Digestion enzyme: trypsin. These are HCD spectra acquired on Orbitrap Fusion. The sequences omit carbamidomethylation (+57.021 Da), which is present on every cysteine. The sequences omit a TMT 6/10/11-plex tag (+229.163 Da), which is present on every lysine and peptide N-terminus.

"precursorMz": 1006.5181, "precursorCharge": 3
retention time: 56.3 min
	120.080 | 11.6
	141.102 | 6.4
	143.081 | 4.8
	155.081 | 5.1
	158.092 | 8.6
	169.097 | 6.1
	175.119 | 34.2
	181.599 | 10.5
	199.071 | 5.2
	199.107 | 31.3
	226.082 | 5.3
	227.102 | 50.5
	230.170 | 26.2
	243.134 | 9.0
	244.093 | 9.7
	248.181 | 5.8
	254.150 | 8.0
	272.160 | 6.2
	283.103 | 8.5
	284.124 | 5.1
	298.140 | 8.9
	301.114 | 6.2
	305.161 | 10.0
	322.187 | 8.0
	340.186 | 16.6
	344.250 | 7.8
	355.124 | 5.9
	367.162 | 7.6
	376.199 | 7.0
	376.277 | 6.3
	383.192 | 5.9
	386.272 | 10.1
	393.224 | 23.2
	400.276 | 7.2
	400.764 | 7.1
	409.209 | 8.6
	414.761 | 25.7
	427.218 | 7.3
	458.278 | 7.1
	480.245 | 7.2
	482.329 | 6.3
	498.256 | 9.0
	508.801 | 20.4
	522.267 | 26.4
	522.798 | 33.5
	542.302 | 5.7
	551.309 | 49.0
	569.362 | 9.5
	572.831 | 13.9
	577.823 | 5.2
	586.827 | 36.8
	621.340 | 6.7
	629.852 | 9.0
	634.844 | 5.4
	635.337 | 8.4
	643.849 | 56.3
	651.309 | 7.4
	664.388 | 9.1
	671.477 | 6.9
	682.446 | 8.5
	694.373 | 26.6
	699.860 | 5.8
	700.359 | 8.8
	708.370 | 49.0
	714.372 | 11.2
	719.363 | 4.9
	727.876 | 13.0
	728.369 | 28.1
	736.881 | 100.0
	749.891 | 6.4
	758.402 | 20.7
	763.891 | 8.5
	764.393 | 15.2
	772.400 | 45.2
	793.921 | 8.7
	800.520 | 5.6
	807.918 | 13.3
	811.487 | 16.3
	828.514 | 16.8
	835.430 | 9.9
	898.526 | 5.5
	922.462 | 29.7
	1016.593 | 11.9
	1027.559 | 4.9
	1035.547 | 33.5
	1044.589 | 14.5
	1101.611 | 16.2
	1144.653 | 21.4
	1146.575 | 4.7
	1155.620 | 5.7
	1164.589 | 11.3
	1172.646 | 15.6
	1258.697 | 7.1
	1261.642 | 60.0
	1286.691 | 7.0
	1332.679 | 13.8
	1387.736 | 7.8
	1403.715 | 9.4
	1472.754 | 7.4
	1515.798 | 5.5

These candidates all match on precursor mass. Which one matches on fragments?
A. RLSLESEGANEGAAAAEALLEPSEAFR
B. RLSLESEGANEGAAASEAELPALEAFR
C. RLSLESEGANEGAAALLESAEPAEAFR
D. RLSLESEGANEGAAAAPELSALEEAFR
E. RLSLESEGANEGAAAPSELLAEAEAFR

The answer is D. Matched b and y ions per candidate: 25 for A, 23 for B, 24 for C, 30 for D and 23 for E.

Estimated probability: 0.99
What each peak is: 120.080 -> imm F | 141.102 -> int. AP-CO | 143.081 -> int. AA | 158.092 -> y(1)-NH3 | 169.097 -> int. AP | 175.119 -> y(1) | 199.107 -> int. PE-CO | 226.082 -> int. NE-H2O | 227.102 -> int. PE | 230.170 -> tag ion | 243.134 -> int. LE | 244.093 -> int. NE | 254.150 -> int. LSA-H2O | 272.160 -> int. LSA | 283.103 -> int. NEG-H2O | 298.140 -> int. APE | 301.114 -> int. NEG | 305.161 -> y(2)-NH3 | 322.187 -> y(2) | 340.186 -> int. PEL | 376.199 -> y(3)-NH3 | 386.272 -> b(1) | 393.224 -> y(3) | 414.761 -> b(5)^2 | 427.218 -> int. PELS | 458.278 -> b(6)^2 | 482.329 -> b(2)-NH3 | 498.256 -> int. PELSA | 522.267 -> y(4) | 522.798 -> b(7)^2 | 542.302 -> b(8)-H2O^2 | 551.309 -> b(8)^2 | 569.362 -> b(3)-NH3 | 577.823 -> b(9)-H2O^2 | 586.827 -> b(9)^2 | 634.844 -> b(10)-H2O^2 | 635.337 -> b(10)-NH3^2 | 643.849 -> b(10)^2 | 651.309 -> y(5) | 682.446 -> b(4)-NH3 | 699.860 -> b(11)-NH3^2 | 700.359 -> b(11)-NH3^2 iso1 | 708.370 -> b(11)^2 | 727.876 -> b(12)-H2O^2 | 728.369 -> b(12)-NH3^2 | 736.881 -> b(12)^2 | 763.891 -> b(13)-NH3^2 | 764.393 -> y(6) | 772.400 -> b(13)^2 | 800.520 -> a(5) | 807.918 -> b(14)^2 | 811.487 -> b(5)-NH3 | 828.514 -> b(5) | 835.430 -> y(7) | 898.526 -> b(6)-NH3 | 922.462 -> y(8) | 1016.593 -> a(7) | 1027.559 -> b(7)-NH3 | 1035.547 -> y(9) | 1044.589 -> b(7) | 1101.611 -> b(8) | 1144.653 -> a(9) | 1146.575 -> y(10)-H2O | 1155.620 -> b(9)-NH3 | 1164.589 -> y(10) | 1172.646 -> b(9) | 1258.697 -> a(10) | 1261.642 -> y(11) | 1286.691 -> b(10) | 1332.679 -> y(12) | 1403.715 -> y(13) | 1472.754 -> b(12)